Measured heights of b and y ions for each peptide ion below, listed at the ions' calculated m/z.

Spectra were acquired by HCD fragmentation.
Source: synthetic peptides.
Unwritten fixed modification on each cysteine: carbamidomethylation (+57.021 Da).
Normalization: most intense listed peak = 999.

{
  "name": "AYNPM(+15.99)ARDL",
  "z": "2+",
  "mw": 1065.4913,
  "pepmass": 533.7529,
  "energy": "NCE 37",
  "m_z": [132.102,235.108,349.151,359.681,403.230,474.267,621.302,718.355,832.398,995.461],
  "i": [14,385,57,528,57,271,157,999,342,14],
  "ion": ["y1+","b2+","b3+","y6++","y3+","y4+","y5+","y6+","y7+","y8+"]
}

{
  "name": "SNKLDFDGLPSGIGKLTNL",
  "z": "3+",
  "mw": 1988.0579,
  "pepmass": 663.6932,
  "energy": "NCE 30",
  "m_z": [132.102,202.082,246.145,330.177,347.193,410.695,439.206,443.261,460.277,500.295,558.288,588.372,645.393,705.357,758.477,815.499,820.384,830.451,877.405,902.531,929.489,990.489,999.583],
  "i": [150,20,80,40,30,10,40,70,20,999,60,30,240,50,60,200,40,20,320,210,30,280,350],
  "ion": ["y1+","b2+","y2+","b3+","y3+","b7++","b8++","b4+","y4+","y10++","b5+","y5+","y6+","b6+","y7+","y8+","b7+","y16++","b8+","y9+","b18++","b9+","y10+"]
}

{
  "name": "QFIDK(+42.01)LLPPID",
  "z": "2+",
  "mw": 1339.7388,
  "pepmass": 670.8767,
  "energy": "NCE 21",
  "m_z": [344.182,441.234,499.289,547.816,554.318,674.351,787.435,900.519,997.572],
  "i": [60,999,100,20,40,20,120,539,30],
  "ion": ["y3+","y4+","b8++","b9++","y5+","b5+","b6+","b7+","b8+"]
}

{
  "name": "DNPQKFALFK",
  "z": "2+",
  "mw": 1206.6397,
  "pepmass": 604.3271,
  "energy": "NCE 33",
  "m_z": [147.113,230.077,294.181,327.130,407.265,441.266,455.188,478.302,489.792,546.814,625.371,730.352,753.466,801.389,881.524,914.473,978.577],
  "i": [430,250,430,30,110,20,30,150,999,90,310,60,430,100,150,60,410],
  "ion": ["y1+","b2+","y2+","b3+","y3+","y7++","b4+","y4+","y8++","y9++","y5+","b6+","y6+","b7+","y7+","b8+","y8+"]
}

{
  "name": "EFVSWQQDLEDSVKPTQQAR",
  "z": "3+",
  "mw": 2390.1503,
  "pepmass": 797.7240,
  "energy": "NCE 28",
  "m_z": [175.119,277.118,350.690,374.215,376.187,414.738,463.219,565.302,629.823,686.365,700.374,743.878,807.908,828.469,871.937,927.537,964.977,1008.493,1009.479,1014.569,1058.027,1129.596,1371.723],
  "i": [22,544,11,11,122,22,33,55,55,122,455,200,411,133,566,11,433,999,633,78,211,67,11],
  "ion": ["y1+","b2+","y6++","y3+","b3+","y7++","b4+","y10++","y11++","y12++","y6+","y13++","y14++","y7+","y15++","y8+","y16++","y17++","b17++","y9+","y18++","y10+","y12+"]
}